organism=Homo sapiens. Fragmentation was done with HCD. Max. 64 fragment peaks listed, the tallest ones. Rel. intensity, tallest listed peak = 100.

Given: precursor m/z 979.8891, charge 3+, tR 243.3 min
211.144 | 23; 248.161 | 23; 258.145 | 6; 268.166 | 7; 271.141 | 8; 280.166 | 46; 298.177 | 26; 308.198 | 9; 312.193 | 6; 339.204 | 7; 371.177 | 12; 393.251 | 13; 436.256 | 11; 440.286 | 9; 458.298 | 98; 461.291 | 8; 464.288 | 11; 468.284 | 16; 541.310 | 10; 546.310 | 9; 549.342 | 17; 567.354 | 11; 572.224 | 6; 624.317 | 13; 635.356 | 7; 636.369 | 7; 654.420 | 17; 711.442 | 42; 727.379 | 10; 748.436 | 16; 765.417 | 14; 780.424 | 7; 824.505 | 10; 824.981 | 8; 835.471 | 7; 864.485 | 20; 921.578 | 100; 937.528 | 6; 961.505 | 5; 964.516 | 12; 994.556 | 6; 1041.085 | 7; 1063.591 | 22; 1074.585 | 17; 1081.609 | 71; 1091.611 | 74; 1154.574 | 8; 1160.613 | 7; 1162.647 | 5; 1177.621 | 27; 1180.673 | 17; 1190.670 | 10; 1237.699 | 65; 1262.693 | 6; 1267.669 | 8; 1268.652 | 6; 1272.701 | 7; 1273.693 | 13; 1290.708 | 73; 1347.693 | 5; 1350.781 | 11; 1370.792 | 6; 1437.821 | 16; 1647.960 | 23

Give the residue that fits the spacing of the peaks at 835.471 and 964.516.
The spacing of 129.045 matches glutamate (E), whose residue mass is 129.043.

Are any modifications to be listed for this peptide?
Yes. On the peptide: carbamidomethylation on C19.

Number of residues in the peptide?
Peptide length = 28 residues.

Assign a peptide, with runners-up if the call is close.
AQPPLQLSEVNIPLSLGVC[Carbamidomethyl]PLGPVPLTK - 99%

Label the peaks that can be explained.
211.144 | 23 int(PL); 248.161 | 23 y2; 258.145 | 6 int(SLG); 268.166 | 7 int(PLG); 271.141 | 8 ?; 280.166 | 46 int(PLS-H2O); 298.177 | 26 int(PLS); 308.198 | 9 int(PPL); 312.193 | 6 int(PLT); 339.204 | 7 int(PLQ); 371.177 | 12 int(C[Carbamidomethyl]PL); 393.251 | 13 ?; 436.256 | 11 int(QPPL); 440.286 | 9 y4-H2O; 458.298 | 98 y4; 461.291 | 8 y9^2+; 464.288 | 11 int(PLGPV); 468.284 | 16 int(PLSLG); 541.310 | 10 y10^2+; 546.310 | 9 ?; 549.342 | 17 int(PPLQL); 567.354 | 11 int(PLSLGV); 572.224 | 6 ?; 624.317 | 13 ?; 635.356 | 7 b6; 636.369 | 7 int(PPLQLS); 654.420 | 17 y6; 711.442 | 42 y7; 727.379 | 10 ?; 748.436 | 16 b7; 765.417 | 14 ?; 780.424 | 7 ?; 824.505 | 10 ?; 824.981 | 8 ?; 835.471 | 7 b8; 864.485 | 20 ?; 921.578 | 100 y9; 937.528 | 6 ?; 961.505 | 5 ?; 964.516 | 12 b9; 994.556 | 6 ?; 1041.085 | 7 ?; 1063.591 | 22 b10; 1074.585 | 17 ?; 1081.609 | 71 y10; 1091.611 | 74 ?; 1154.574 | 8 ?; 1160.613 | 7 ?; 1162.647 | 5 ?; 1177.621 | 27 b11; 1180.673 | 17 y11; 1190.670 | 10 ?; 1237.699 | 65 y12; 1262.693 | 6 ?; 1267.669 | 8 ?; 1268.652 | 6 ?; 1272.701 | 7 b12-H2O; 1273.693 | 13 b12-NH3; 1290.708 | 73 b12; 1347.693 | 5 ?; 1350.781 | 11 y13; 1370.792 | 6 ?; 1437.821 | 16 y14; 1647.960 | 23 y16

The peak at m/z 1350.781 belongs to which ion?
What appears at m/z 1350.781 is y13, namely the last 13 residues (LGVCPLGPVPLTK), charge 1+.

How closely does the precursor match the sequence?
The mass error is +1.6 ppm, as the calculated m/z is 979.8876.

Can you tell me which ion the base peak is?
The signal at m/z 921.578 is annotated y9: the last 9 residues (PLGPVPLTK), charge 1+.

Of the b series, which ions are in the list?
b6, b7, b8, b9, b10, b11 and b12.